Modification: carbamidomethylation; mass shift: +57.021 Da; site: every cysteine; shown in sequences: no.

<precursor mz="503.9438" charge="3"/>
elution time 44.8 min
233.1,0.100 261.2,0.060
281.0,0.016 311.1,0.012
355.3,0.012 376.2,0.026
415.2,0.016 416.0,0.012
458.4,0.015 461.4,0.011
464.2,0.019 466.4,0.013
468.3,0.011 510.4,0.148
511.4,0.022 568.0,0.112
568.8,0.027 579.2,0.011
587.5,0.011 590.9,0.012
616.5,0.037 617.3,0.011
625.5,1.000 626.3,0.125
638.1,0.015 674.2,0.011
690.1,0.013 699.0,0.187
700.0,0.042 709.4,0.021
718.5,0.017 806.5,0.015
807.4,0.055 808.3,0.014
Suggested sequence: LFDDGPRPPIVQR
How sure: 0.90
Modifications: none | Chemical formula: C68H108N20O19 | Matched intensity: 76% | Protein match: RNA-binding protein (TCDM_03380, V5BNY3) | Protein positions: 100-112 | Species: Trypanosoma cruzi | Neutral mass: 1508.810 Da | Order taken from the database: G5-R7, P8-R13
Peak labels:
- a2, 233.1
- b2, 261.2
- b3, 376.2
- y9^2, 510.4
- y10^2, 568.0
- y11-18^2, 616.5
- y11^2, 625.5
- y12^2, 699.0
- y6, 709.4

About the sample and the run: The sample was sourced from Trypanosoma cruzi Dm28c. Sample details: strain: Dm28c; treatment: pull-down bait TcSub2. Protein digestion was performed with trypsin. Data were collected on LTQ Orbitrap XL ETD. Fragment m/z values are accurate only to about 0.5.